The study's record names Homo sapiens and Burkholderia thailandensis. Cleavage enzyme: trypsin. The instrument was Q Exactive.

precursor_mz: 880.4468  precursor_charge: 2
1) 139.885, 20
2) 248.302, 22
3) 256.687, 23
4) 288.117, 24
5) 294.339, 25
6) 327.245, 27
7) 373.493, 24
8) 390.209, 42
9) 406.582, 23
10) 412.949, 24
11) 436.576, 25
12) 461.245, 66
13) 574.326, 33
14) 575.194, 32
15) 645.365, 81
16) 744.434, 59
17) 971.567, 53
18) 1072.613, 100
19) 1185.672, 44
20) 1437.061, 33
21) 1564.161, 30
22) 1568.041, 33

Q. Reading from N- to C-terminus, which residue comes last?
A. R (arginine).

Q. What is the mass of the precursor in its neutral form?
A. Multiplying (m/z − 1.00728) by 2 gives a neutral mass of 1758.879 Da.

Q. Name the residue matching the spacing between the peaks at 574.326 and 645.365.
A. The distance between the peaks is 71.039, which fits the residue mass of alanine (A), 71.037.

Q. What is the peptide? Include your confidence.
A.
1) DGDDTALTNLVALASQR (99%)

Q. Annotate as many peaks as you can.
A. y3 (390.209), y4 (461.245), y5 (574.326), y6 (645.365), y7 (744.434), y9 (971.567), y10 (1072.613), b6 (575.194), internal DTA (288.117)

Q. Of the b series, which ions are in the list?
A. b6.

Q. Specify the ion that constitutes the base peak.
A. At m/z 1072.613: y10, corresponding to the last 10 residues (TNLVALASQR), charge 1+.

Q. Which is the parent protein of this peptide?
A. Chorismate mutase (A8H32_11500, A0AAW9D0J6, Burkholderia thailandensis), residues 28 to 44.

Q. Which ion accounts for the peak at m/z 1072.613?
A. That peak, m/z 1072.613, is y10: the last 10 residues (TNLVALASQR), charge 1+.